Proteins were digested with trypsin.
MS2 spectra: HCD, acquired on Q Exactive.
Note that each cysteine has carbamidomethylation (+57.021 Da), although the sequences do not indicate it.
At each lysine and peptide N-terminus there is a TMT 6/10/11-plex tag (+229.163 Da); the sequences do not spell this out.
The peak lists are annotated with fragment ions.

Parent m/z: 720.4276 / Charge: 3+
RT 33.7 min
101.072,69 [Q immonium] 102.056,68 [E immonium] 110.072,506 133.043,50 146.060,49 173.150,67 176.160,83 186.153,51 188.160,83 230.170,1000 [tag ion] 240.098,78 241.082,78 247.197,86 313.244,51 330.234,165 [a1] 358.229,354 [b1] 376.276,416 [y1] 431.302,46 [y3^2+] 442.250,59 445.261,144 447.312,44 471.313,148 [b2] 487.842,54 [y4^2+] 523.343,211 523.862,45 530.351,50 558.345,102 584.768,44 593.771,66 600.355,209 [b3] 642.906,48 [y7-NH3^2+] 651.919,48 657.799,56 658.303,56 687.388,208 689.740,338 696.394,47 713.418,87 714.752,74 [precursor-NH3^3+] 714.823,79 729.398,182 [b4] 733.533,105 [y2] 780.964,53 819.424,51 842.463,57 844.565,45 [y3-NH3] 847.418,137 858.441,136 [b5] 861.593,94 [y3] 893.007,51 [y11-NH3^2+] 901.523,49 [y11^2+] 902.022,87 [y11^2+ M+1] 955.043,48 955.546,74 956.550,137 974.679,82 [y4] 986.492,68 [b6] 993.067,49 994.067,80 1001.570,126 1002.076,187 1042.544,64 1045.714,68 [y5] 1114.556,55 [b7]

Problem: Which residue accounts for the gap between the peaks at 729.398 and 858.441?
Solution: The step is 129.043; glutamate (E) has residue mass 129.043 and matches it.

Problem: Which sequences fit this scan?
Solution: QLEEEQQALQKK (99%)

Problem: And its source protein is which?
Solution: Tropomyosin beta chain (Tpm2, P58774), residues 38 to 49.